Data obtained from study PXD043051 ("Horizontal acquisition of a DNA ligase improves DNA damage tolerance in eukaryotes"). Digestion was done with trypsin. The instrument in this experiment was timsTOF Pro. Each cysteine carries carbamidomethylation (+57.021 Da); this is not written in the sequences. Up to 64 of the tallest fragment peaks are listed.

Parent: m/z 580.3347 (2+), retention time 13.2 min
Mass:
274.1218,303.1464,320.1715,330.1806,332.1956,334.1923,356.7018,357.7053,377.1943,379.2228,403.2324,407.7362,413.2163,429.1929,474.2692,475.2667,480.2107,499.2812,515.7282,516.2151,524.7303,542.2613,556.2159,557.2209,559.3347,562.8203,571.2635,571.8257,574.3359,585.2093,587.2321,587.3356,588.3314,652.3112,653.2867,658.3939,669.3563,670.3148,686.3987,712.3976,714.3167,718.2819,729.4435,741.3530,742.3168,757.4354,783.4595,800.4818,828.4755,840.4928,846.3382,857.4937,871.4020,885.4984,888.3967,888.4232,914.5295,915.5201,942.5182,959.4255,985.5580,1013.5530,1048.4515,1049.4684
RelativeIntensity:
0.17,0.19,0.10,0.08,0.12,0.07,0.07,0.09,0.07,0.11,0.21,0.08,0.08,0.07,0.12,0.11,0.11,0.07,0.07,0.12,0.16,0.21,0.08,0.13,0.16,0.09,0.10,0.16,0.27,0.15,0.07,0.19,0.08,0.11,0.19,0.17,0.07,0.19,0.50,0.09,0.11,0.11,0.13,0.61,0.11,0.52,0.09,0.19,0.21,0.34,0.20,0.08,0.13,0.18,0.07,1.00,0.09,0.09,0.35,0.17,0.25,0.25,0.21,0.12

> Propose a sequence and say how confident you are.
- YRGPIVAAGGAK [0.99]

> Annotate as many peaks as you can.
303.1464 b2-NH3; 320.1715 b2; 332.1956 y4; 377.1943 b3; 379.2228 b7²⁺; 403.2324 y5; 474.2692 y6; 559.3347 a5; 571.8257 precursor-NH3²⁺; 587.3356 b5; 686.3987 b6; 729.4435 a7; 757.4354 b7; 800.4818 a8; 828.4755 b8; 840.4928 y10; 885.4984 b9; 914.5295 a10; 942.5182 b10; 985.5580 a11; 1013.5530 b11

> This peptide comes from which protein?
Protein unc-45 homolog B (EDS130_LOCUS1315, A0A814CMV4, Adineta ricciae), residues 673 to 684; number of other genes with the same peptide: 8.